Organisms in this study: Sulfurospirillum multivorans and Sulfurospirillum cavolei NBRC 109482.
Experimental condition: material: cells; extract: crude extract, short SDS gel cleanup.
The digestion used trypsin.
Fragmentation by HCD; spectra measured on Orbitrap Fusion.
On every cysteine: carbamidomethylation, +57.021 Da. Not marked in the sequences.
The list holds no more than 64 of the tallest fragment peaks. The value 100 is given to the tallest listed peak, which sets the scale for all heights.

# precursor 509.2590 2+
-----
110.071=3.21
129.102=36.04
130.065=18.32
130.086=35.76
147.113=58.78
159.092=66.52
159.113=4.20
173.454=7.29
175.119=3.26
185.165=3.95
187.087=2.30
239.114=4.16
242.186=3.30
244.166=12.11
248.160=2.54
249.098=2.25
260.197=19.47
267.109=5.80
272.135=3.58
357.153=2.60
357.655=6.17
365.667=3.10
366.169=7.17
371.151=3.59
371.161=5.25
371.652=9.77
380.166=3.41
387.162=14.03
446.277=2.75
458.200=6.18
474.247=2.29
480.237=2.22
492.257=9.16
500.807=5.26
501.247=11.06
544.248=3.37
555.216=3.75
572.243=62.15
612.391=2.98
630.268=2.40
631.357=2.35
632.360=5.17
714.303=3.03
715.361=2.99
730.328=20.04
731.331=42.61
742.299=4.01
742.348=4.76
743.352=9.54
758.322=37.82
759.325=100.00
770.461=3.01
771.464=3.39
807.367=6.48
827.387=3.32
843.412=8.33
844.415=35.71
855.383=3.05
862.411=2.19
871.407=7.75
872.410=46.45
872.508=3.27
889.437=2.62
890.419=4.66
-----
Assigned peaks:
mz,ion
129.102,y1-H2O
130.086,y1-NH3
147.113,y1
159.092,imm(W)
242.186,y2-H2O
260.197,y2
272.135,b2
371.151,b6-NH3++
387.162,b3
446.277,y3
458.200,b4
544.248,a5
555.216,b5-NH3
572.243,b5
631.357,y5
730.328,a6
758.322,b6
843.412,a7
871.407,b7
Best match: RDDANWLK
Assignment confidence: near certain, 99%
Alternatives: n/a
PTMs: none; Elemental formula: C44H68N14O14; Calculated monoisotopic mass: 1016.5039 Da; Mass error: -0.5 ppm; Intensity explained: 48%; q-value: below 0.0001; Organism: Sulfurospirillum multivorans; Observed mass: 1016.503 Da; Stretches of unproven order: R1-D2